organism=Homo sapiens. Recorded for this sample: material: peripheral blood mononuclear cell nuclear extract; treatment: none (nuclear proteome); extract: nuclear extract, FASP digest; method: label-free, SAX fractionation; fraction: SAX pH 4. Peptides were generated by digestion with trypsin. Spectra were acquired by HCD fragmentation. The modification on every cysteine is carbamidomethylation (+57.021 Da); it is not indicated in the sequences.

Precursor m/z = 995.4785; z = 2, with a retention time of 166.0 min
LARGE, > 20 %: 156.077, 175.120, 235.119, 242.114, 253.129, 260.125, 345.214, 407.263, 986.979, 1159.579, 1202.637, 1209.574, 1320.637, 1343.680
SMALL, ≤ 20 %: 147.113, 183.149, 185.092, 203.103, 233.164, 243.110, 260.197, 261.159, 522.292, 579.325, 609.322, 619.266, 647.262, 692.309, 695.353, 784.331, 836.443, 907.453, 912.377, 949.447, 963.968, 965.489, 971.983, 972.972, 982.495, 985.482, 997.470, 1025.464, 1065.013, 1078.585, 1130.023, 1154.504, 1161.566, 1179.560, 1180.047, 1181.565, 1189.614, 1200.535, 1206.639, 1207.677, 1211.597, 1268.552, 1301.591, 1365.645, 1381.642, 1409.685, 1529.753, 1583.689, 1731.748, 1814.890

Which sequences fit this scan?
SMQNWHQLENLSN[Deamidated]FIK - 0.99

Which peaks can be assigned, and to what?
147.113: y(1)+
260.197: y(2)+
407.263: y(3)+
522.292: y(4)+
609.322: y(5)+
836.443: y(7)+
965.489: y(8)+
1078.585: y(9)+
1206.639: y(10)+
1343.680: y(11)+
1529.753: y(12)+
647.262: b(5)+
784.331: b(6)+
912.377: b(7)+
1025.464: b(8)+
1154.504: b(9)+
1268.552: b(10)+
1381.642: b(11)+
1583.689: b(13)+
1189.614: y(10)-NH3+
619.266: a(5)+
997.470: a(8)+
986.979: parent-NH3++

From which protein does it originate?
Calponin-2 (CNN2, Q99439), residues 78 to 93.

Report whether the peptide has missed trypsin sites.
Zero missed sites.

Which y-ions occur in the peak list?
y1, y2, y3, y4, y5, y7, y8, y9, y10, y11 and y12.

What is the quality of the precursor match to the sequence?
Calculated m/z: 995.4780; error: +0.5 ppm.